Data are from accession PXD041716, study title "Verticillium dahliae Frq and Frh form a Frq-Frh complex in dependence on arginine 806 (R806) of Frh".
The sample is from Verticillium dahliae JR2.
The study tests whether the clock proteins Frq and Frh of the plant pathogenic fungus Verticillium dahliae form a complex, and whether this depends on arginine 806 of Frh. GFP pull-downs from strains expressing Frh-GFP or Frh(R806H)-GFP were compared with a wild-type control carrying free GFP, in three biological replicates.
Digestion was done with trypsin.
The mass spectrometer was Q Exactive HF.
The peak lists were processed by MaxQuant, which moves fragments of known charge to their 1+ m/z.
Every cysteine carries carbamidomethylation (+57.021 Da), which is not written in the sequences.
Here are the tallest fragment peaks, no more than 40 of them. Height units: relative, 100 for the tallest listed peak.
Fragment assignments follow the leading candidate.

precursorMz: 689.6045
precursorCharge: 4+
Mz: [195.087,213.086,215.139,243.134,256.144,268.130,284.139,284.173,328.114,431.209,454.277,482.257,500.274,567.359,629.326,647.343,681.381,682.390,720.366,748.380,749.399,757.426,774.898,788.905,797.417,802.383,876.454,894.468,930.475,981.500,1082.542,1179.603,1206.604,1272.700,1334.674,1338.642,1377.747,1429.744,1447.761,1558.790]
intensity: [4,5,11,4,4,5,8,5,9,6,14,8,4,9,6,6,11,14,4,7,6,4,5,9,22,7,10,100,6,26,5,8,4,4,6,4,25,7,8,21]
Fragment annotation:
  284.173 y_2
  454.277 y_4
  567.359 y_5
  682.390 y_6
  797.417 y_7
  894.468 y_8
  981.500 y_9
  1082.542 y_10
  1179.603 y_11
  243.134 b_2
  500.274 b_4
  647.343 b_5
  1447.761 b_11
  788.905 b_12^2+
  876.454 y_8-H2O
  482.257 b_4-H2O
  629.326 b_5-H2O
  757.426 b_6-H2O
  1429.744 b_11-H2O
  1558.790 b_12-H2O
  215.139 a_2
  195.087 int. GH
  213.086 int. PD
  256.144 int. PW-CO
  284.139 int. PW
  328.114 int. PDD
  431.209 int. PWF
  802.383 int. PWFIEE
Proposed peptides:
1. ELKEFKPWFIEEPTSPDDILGHK [0.99]
Explained intensity: 80% | Bonds covered: 13 of 22 | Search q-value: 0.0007 | Protein's organism: Verticillium dahliae